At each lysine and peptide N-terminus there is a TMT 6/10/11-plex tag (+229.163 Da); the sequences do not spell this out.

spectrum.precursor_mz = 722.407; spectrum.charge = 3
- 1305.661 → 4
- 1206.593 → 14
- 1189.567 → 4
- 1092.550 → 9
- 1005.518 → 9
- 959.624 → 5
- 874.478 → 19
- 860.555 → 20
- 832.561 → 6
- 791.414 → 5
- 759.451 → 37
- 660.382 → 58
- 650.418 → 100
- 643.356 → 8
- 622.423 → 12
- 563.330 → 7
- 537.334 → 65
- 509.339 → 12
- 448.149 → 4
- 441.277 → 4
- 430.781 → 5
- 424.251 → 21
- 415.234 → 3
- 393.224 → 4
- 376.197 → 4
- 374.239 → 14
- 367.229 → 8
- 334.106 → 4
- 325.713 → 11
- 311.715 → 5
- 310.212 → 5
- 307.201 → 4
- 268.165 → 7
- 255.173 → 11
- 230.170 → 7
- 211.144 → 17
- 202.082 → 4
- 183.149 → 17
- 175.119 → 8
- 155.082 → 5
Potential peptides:
- HGLIPLVNSMDVPGIFAR	near certain, 99%
Modifications: only the fixed ones; Molecular formula: C96[13C]4H162N25[15N]O25S; Share of listed intensity explained: 95%; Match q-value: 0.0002; Protein match: Glutamyl-tRNA(Gln) amidotransferase subunit A, mitochondrial (GatA, Q9VE09); Position in protein: 207-224; Organism: Drosophila melanogaster; Order taken from the database: G14-I15, F16-A17
Ions assigned:
ion	m/z
b4	650.418
b3	537.334
y6	660.382
y7	759.451
b2	424.251
b6	860.555
y8	874.478
internal IP-CO	183.149
internal IP	211.144
y11	1206.593
b5 2+	374.239
a3	509.339
a4	622.423
b4 2+	325.713
y9	1005.518
y10	1092.550
y1	175.119
y6-NH3	643.356
b1	367.229
y5	563.330
tag ion	230.170
internal PGI	268.165
a6	832.561
b6 2+	430.781
internal PG	155.082
internal PLV	310.212
b7	959.624
y3	393.224
internal NS	202.082
y11-NH3	1189.567
y3-NH3	376.197
y12	1305.661
internal SMD	334.106
internal NSMD	448.149
internal PGIF	415.234

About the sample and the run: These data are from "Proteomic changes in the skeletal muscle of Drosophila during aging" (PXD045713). Organism(s): Drosophila melanogaster. Experimental condition: run type: fraction series; strain: w1118; material: thorax (skeletal muscle), male; mixed conditions: age 1 week and 8 weeks; fraction: 14. Proteins were subjected to digestion with trypsin. Precursors were fragmented using HCD; instrument: Orbitrap Fusion.